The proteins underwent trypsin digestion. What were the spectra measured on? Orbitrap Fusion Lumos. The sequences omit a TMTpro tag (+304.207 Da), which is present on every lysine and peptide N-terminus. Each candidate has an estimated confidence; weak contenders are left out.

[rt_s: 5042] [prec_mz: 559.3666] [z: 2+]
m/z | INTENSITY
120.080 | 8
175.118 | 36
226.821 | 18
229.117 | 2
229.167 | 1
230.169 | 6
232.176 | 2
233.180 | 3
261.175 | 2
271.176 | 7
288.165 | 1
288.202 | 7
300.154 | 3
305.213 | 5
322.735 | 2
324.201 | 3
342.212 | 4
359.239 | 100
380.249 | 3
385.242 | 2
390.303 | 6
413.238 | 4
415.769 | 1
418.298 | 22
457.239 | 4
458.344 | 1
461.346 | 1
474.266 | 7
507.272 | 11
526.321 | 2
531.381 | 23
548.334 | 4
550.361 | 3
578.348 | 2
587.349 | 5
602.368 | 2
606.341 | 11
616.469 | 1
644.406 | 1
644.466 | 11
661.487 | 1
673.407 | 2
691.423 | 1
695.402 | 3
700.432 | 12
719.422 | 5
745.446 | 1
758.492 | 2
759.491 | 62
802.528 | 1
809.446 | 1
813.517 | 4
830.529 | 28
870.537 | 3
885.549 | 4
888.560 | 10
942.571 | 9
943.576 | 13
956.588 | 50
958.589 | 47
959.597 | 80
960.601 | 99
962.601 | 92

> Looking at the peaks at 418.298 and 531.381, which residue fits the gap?
A residue mass of 113.084, that of leucine or isoleucine (L/I), matches the observed gap of 113.083.

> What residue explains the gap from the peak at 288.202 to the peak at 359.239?
The observed gap, 71.037, agrees with the residue mass of alanine (A), 71.037.

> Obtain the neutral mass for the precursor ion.
Result 1116.719 Da; calc: (m/z − 1.00728) × 2.

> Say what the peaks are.
m/z 175.118: y1+ +R
m/z 288.202: y2+ +L
m/z 359.239: y3+ +A
m/z 474.266: y4+ +D
m/z 587.349: y5+ +L
m/z 700.432: y6+ +L
m/z 418.298: b1+ +L
m/z 531.381: b2+ +L
m/z 644.466: b3+ +L
m/z 759.491: b4+ +D
m/z 830.529: b5+ +A
m/z 271.176: y2-NH3+
m/z 342.212: y3-NH3+
m/z 457.239: y4-NH3+
m/z 390.303: a1+
m/z 616.469: a3+
m/z 802.528: a5+
m/z 550.361: precursor-H2O++
m/z 300.154: internal-LDA
m/z 413.238: internal-LLDA
m/z 305.213: intact tag

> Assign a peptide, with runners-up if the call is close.
1. LLLDALR	99%

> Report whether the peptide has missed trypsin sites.
None were missed.

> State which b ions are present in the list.
b1, b2, b3, b4 and b5.

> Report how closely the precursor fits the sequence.
By calculation the m/z is 559.3668, which means an error of -0.4 ppm.

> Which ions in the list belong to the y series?
y1, y2, y3, y4, y5 and y6.